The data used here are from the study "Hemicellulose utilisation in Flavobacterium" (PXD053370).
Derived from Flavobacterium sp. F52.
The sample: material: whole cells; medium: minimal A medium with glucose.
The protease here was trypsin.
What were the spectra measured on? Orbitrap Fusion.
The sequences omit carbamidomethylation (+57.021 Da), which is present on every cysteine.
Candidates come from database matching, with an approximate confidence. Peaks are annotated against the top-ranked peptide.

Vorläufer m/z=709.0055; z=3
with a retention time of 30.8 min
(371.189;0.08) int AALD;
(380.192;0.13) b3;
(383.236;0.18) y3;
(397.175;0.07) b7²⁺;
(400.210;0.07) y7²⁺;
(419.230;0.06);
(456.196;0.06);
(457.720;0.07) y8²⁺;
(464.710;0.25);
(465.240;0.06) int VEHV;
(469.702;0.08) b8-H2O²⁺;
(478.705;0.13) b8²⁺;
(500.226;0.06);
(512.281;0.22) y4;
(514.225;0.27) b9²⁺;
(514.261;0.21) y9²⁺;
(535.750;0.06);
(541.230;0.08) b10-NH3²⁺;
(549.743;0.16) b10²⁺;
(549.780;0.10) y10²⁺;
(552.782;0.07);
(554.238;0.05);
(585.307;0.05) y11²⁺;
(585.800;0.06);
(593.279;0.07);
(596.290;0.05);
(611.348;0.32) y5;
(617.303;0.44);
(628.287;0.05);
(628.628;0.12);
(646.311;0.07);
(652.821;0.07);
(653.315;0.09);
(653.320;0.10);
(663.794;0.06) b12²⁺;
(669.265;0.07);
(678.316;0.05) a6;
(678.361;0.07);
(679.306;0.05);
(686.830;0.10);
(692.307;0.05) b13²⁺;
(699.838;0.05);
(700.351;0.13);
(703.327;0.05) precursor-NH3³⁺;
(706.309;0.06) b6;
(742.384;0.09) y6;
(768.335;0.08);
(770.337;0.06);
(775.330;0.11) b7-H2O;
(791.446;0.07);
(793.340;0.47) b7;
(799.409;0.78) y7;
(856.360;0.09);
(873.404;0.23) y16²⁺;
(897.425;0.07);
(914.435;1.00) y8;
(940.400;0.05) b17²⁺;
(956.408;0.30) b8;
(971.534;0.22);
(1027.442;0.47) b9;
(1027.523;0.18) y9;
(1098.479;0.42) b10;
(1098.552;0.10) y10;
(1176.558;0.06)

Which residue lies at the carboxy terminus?
It is lysine (K).

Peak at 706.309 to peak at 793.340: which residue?
The step is 87.031; serine (S) has residue mass 87.032 and matches it.

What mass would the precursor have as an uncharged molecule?
It is 2123.995 Da, since (m/z − 1.00728) × 3 gives that value.

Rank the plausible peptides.
IEHPDNSYAALDGMVEHVK
Confidence in the match: 99%

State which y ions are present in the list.
y3, y4, y5, y6, y7, y8, y9, y10, y11 and y16.

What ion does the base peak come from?
The ion at m/z 914.435 is y8, corresponding to the last 8 residues (DGMVEHVK), charge 1+.

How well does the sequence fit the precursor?
Taking 709.0055 as the calculated m/z, the error equals 0.0 ppm.

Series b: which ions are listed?
b3, b6, b7, b8, b9, b10, b12, b13 and b17.